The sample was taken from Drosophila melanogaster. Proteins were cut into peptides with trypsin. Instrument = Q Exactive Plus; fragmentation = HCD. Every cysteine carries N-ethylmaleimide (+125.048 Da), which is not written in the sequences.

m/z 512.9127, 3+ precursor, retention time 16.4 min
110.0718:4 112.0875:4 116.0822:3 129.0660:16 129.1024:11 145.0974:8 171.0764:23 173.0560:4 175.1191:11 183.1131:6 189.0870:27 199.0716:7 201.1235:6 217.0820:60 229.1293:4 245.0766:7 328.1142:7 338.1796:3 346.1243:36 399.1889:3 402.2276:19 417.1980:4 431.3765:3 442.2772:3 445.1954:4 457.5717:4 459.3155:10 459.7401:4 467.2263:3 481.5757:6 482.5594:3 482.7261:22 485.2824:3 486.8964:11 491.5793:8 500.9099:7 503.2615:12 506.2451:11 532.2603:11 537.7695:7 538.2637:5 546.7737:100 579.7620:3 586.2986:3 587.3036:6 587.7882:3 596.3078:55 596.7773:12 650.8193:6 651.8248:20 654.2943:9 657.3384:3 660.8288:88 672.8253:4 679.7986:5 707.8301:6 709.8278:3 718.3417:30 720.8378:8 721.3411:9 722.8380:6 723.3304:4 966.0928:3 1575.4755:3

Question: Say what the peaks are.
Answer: 459.3155 y3; 402.2276 y7^2; 459.7401 y8^2; 503.2615 y9^2; 546.7737 y10^2; 596.3078 y11^2; 660.8288 y12^2; 718.3417 y13^2; 217.0820 b2; 346.1243 b3; 445.1954 b4; 129.1024 y1-18; 537.7695 y10-18^2; 538.2637 y10-17^2; 587.3036 y11-18^2; 587.7882 y11-17^2; 651.8248 y12-18^2; 709.8278 y13-17^2; 199.0716 b2-18; 328.1142 b3-18; 189.0870 a2; 417.1980 a4; 245.0766 DE internal; 112.0875 imm. R-17

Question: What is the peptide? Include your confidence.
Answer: TDEVSSDASADRRK
Probability: 0.99
Alternative assignments: -

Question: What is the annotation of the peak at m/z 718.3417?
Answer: Assignment for m/z 718.3417: y13^2, i.e. the last 13 residues (DEVSSDASADRRK), charge 2+.

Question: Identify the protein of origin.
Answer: DNA repair protein RAD50 (rad50, Q9W252), residues 1174 to 1187; it is shared, with other genes numbering 1.

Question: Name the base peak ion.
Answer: m/z 546.7737 is y10^2: the last 10 residues (SSDASADRRK), charge 2+.

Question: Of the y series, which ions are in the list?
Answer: y3, y7, y8, y9, y10, y11, y12 and y13.